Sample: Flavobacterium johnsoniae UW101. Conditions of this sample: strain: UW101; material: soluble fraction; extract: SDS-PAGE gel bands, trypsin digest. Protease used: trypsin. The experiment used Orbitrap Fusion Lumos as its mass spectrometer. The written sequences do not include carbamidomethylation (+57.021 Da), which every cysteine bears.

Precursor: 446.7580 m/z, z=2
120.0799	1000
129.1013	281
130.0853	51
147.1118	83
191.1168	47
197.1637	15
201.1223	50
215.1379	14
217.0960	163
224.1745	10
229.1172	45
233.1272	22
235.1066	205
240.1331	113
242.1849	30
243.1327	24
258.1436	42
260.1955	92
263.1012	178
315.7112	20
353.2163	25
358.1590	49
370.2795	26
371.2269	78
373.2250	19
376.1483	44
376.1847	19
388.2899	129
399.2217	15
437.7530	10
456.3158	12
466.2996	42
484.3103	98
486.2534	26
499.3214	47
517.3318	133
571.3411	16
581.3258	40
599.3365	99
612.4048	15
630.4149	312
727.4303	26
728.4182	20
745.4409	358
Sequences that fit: {"FDLEKLK": "likely", "FDIEKIK": "long shot"}
Leucine and isoleucine cannot be told apart here.
Marked peaks, assuming the first: 120.0799: imm F, 129.1013: y1-18, 130.0853: y1-17, 147.1118: y1, 201.1223: DL-28 internal, 215.1379: LE-28 internal, 229.1172: DL internal, 235.1066: a2, 240.1331: EK-18 internal, 242.1849: y2-18, 243.1327: LE internal, 258.1436: EK internal, 260.1955: y2, 263.1012: b2, 315.7112: y5^2, 353.2163: LEK-18 internal, 358.1590: DLE internal, 370.2795: y3-18, 371.2269: LEK internal, 373.2250: y6^2, 376.1847: b3, 388.2899: y3, 437.7530: p-18^2, 484.3103: LEKL internal, 486.2534: DLEK internal, 499.3214: y4-18, 517.3318: y4, 612.4048: y5-18, 630.4149: y5, 727.4303: y6-18, 728.4182: y6-17, 745.4409: y6